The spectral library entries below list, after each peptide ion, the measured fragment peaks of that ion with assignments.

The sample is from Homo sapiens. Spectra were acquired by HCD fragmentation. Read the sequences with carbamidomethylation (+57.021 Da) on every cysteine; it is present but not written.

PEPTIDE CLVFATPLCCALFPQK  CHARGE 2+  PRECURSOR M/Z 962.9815
#1 274.122|100 (b2)
#2 1233.614|95 (y10)
#3 373.190|93 (b3)
#4 246.127|73 (a2)
#5 372.225|63 (y3)
#6 1334.661|36 (y11)
#7 1552.769|33 (y13)
#8 1405.703|29 (y12)
#9 862.397|27
#10 519.294|23 (y4)
#11 226.119|17 (internal-PQ)
#12 120.081|15 (immonium F)
#13 715.327|14 (internal-PLCCAL)
#14 345.196|14 (a3)
#15 133.043|13 (a1)
#16 591.295|10 (b5)
#17 1023.477|10 (y8)
#18 674.335|9 (b6-H2O)
#19 602.241|8 (internal-PLCCA)
#20 520.263|8 (b4)
#21 1651.852|8
#22 492.214|7
#23 401.220|7
#24 563.305|7 (a5)
#25 617.311|7 (y10^2)
#26 692.341|7 (b6)
#27 834.408|7
#28 1034.486|7
#29 632.378|6 (y5)
#30 136.076|6
#31 243.133|6
#32 1181.532|6
#33 110.072|5
#34 371.174|5 (internal-PLC)
#35 1388.659|5 (b12-H2O)
#36 593.278|5
#37 101.071|5 (immonium Q)
#38 345.158|5 (internal-CAL)
#39 320.161|5 (internal-FAT)
#40 379.144|5
#41 183.113|5
#42 215.139|5
#43 816.375|5
#44 1290.616|5
#45 668.332|4
#46 1163.536|4
#47 546.275|4
#48 1535.721|4 (b13-H2O)
#49 505.192|4 (internal-LCCA)
#50 1016.469|4
#51 444.228|4
#52 219.150|4
#53 1387.667|4
#54 954.470|4 (precursor-NH3^2)
#55 703.418|4 (y6)
#56 1224.547|4
#57 213.161|4 (internal-LV)
#58 219.113|4 (internal-FA)
#59 155.118|4
#60 664.346|4 (a6)
#61 794.385|4
#62 545.272|4
#63 201.123|4
#64 1280.634|4
Certainty: 99%

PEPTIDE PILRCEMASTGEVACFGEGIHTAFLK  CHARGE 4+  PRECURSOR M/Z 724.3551
#1 120.081|100 (immonium F)
#2 147.113|52 (y1)
#3 1072.576|44 (y10)
#4 183.150|43 (a2)
#5 690.342|41 (y12^2)
#6 971.482|39 (b8)
#7 129.102|38 (y1-H2O)
#8 610.324|35 (y11^2)
#9 260.197|34 (y2)
#10 769.403|33 (b6)
#11 486.244|33 (b8^2)
#12 673.317|31 (b12^2)
#13 136.076|31
#14 900.440|31 (b7)
#15 716.416|31 (y6)
#16 775.396|30 (y14^2)
#17 385.204|29 (b6^2)
#18 104.053|28 (immonium M)
#19 520.754|28 (b9-H2O^2)
#20 645.831|27
#21 1219.649|27 (y11)
#22 907.444|27
#23 695.367|25
#24 130.086|25 (y1-NH3)
#25 450.724|25 (b7^2)
#26 133.043|24 (immonium C(cam))
#27 187.072|23 (internal-GE)
#28 868.426|23 (y16^2)
#29 211.144|22 (b2)
#30 704.343|22
#31 886.513|21 (y8)
#32 906.953|21
#33 232.075|21 (internal-AC)
#34 761.339|21
#35 102.055|20 (immonium E)
#36 1380.684|20 (y12 isotope)
#37 110.072|19 (immonium H)
#38 1058.516|18 (b9)
#39 875.444|18
#40 171.113|18 (internal-VA)
#41 571.278|18 (b10-H2O^2)
#42 624.365|17
#43 874.424|17
#44 579.352|17 (y5)
#45 691.335|16
#46 286.140|16 (internal-GEV)
#47 1379.691|16 (y12)
#48 412.728|15
#49 536.794|15 (y10^2)
#50 472.244|14
#51 159.076|14 (internal-AS)
#52 201.123|14
#53 416.297|14
#54 895.425|14 (y24^3)
#55 499.797|13
#56 1345.627|13 (b12)
#57 715.855|13
#58 288.115|13
#59 751.906|13
#60 1015.570|13
#61 990.543|13
#62 943.483|13 (a8)
#63 143.118|13 (internal-VA-CO)
#64 529.760|12 (b9^2)
Certainty: 99%

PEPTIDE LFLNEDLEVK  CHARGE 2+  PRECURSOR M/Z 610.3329
#1 233.165|100 (a2)
#2 959.505|80 (y8)
#3 846.420|55 (y7)
#4 261.160|54 (b2)
#5 120.081|48 (immonium F)
#6 732.377|15 (y6)
#7 1106.576|15 (y9)
#8 246.181|12 (y2)
#9 603.336|12 (y5)
#10 488.308|11 (y4)
#11 601.246|8
#12 147.113|7 (y1)
#13 829.395|6 (y7-NH3)
#14 714.334|6
#15 472.204|6 (internal-LNED)
#16 375.224|5 (y3)
#17 357.214|5 (y3-H2O)
#18 942.483|5 (y8-NH3)
#19 359.121|4 (internal-NED)
#20 228.135|4 (internal-LN)
#21 759.401|4
#22 130.087|3 (y1-NH3)
#23 700.320|3
#24 358.161|3 (internal-EDL)
#25 129.103|3 (y1-H2O)
#26 244.093|3 (internal-NE)
#27 587.820|3
#28 943.475|3
#29 813.401|3
#30 697.310|3
#31 857.391|3
#32 374.244|3 (b3)
#33 584.228|2
#34 183.113|2
#35 357.176|2 (internal-LNE)
#36 471.253|2
#37 330.181|2
#38 455.177|2
#39 796.377|2
#40 243.135|2 (internal-LE)
#41 585.295|2
#42 110.072|2
#43 480.255|2 (y8^2)
#44 457.228|2 (internal-DLEV)
#45 970.466|2
Certainty: 99%

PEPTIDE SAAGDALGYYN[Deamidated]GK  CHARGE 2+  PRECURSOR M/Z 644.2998
#1 702.312|100 (y6)
#2 159.077|78 (b2)
#3 131.082|58 (a2)
#4 1058.483|54 (y10)
#5 815.396|43 (y7)
#6 1129.520|42 (y11)
#7 482.226|39 (y4)
#8 886.433|37 (y8)
#9 244.093|28 (internal-AGD)
#10 204.135|26 (y2)
#11 110.072|22
#12 1001.462|21 (y9)
#13 129.103|21 (y1-H2O)
#14 230.114|19 (b3)
#15 319.163|18 (y3)
#16 384.153|18 (b5-H2O)
#17 315.131|17 (internal-AAGD)
#18 232.141|17
#19 185.093|15
#20 912.479|14
#21 136.076|13 (immonium Y)
#22 455.190|12 (b6-H2O)
#23 287.136|10 (b4)
#24 217.134|10
#25 175.120|9
#26 630.299|9
#27 247.112|9
#28 402.165|8 (b5)
#29 473.202|7 (b6)
#30 552.038|7
#31 400.220|6
#32 129.066|6 (internal-AG)
#33 212.103|6 (b3-H2O)
#34 418.218|6
#35 499.184|6 (internal-GYYN[Deamidated])
#36 456.745|5
#37 186.124|5 (y2-H2O)
#38 428.216|5
#39 593.236|5
#40 612.272|5
#41 485.200|5
#42 484.700|5
#43 141.102|5
#44 797.383|5
#45 703.029|5
#46 357.178|5 (internal-GDAL)
#47 301.128|5
#48 911.480|4
#49 273.135|4
#50 478.211|4
#51 551.538|4
#52 120.081|4
#53 269.126|4 (b4-H2O)
#54 629.315|4
#55 359.172|4
#56 143.082|4 (internal-AA)
#57 551.790|4
#58 568.275|2 (b7-H2O)
#59 283.177|2
#60 804.377|2
#61 155.082|2
#62 505.253|2
#63 147.113|2 (y1)
#64 283.143|2
Certainty: 99%

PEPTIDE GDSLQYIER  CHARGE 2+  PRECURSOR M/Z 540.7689
#1 708.367|100 (y5)
#2 580.309|91 (y4)
#3 327.166|31
#4 260.088|29 (b3)
#5 691.343|27 (y5-NH3)
#6 417.245|26 (y3)
#7 175.119|21 (y1)
#8 173.129|19 (internal-SL-CO)
#9 821.452|18 (y6)
#10 304.162|18 (y2)
#11 908.484|17 (y7)
#12 242.077|16 (b3-H2O)
#13 355.161|11 (b4-H2O)
#14 690.357|11 (y5-H2O)
#15 173.056|11 (b2)
#16 345.683|10 (y5-H2O^2)
#17 127.050|9
#18 201.124|7 (internal-SL)
#19 345.177|7 (a4)
#20 241.094|6
#21 312.131|5
#22 242.149|5 (internal-LQ)
#23 145.061|5 (a2)
#24 373.172|5 (b4)
#25 155.118|4
#26 309.156|4
#27 287.135|4 (y2-NH3)
#28 311.171|4 (internal-SLQ-H2O)
#29 284.010|4
#30 329.183|3 (internal-SLQ)
#31 214.083|3
#32 891.459|2 (y7-NH3)
#33 445.740|2 (y7-H2O^2)
#34 292.130|2 (internal-QY)
#35 310.137|2
#36 563.284|2 (y4-NH3)
#37 354.688|2 (y5^2)
#38 183.113|2 (internal-SL-H2O)
#39 646.410|2
#40 249.160|2
#41 337.151|2
#42 232.093|2 (a3)
#43 269.125|2
#44 400.220|2 (y3-NH3)
#45 405.213|2 (internal-LQY)
#46 501.237|2
#47 203.067|2 (internal-DS)
#48 466.196|2
#49 230.115|2
#50 264.135|2 (internal-QY-CO)
#51 438.199|2
#52 483.219|2 (b5-H2O)
#53 298.140|1
#54 136.076|1 (immonium Y)
#55 353.110|1
#56 294.146|1
#57 241.119|1
#58 371.120|1
#59 523.260|1
#60 215.067|1
#61 388.187|1
#62 131.119|1
#63 673.334|1
#64 158.093|1 (y1-NH3)
Certainty: 99%